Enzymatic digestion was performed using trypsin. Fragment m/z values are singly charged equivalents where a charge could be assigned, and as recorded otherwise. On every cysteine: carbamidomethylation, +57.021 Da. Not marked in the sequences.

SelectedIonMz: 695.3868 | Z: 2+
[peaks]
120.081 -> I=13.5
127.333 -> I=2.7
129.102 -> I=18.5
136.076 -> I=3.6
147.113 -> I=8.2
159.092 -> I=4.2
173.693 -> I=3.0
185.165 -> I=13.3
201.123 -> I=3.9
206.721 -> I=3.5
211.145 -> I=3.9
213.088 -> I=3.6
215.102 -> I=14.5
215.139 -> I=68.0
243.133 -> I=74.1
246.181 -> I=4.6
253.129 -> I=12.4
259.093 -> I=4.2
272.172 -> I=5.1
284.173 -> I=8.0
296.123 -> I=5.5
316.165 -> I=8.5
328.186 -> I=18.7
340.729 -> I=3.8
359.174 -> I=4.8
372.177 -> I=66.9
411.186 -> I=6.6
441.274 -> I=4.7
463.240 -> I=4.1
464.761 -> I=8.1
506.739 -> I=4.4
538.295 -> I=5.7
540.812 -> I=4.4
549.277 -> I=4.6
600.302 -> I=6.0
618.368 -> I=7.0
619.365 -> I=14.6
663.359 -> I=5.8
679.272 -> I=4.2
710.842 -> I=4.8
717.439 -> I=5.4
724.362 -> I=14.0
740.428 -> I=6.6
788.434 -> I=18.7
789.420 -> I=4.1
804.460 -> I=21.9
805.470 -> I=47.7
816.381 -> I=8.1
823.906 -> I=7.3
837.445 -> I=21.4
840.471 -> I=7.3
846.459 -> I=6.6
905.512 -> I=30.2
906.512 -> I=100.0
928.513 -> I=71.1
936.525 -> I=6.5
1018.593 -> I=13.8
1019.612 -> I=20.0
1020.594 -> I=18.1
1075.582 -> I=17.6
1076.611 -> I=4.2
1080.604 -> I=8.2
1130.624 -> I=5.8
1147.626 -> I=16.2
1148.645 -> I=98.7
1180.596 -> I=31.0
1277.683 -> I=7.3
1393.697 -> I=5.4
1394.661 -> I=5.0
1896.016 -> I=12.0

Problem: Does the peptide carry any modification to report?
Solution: No, none to report.

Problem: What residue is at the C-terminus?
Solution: Lysine, K.

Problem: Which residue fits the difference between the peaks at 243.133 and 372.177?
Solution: Difference 129.044, in line with glutamate (E) (residue mass 129.043).

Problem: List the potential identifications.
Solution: LEELTSVLQMVK
Confidence: almost certain, 99%
Could also be: none

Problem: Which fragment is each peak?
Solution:
| m/z | ion |
|---|---|
| 147.113 | y1 |
| 246.181 | y2 |
| 618.368 | y5 |
| 717.439 | y6 |
| 804.460 | y7 |
| 905.512 | y8 |
| 1018.593 | y9 |
| 1147.626 | y10 |
| 243.133 | b2 |
| 372.177 | b3 |
| 129.102 | y1-H2O |
| 1130.624 | y10-NH3 |
| 215.139 | a2 |
| 359.174 | int QMV |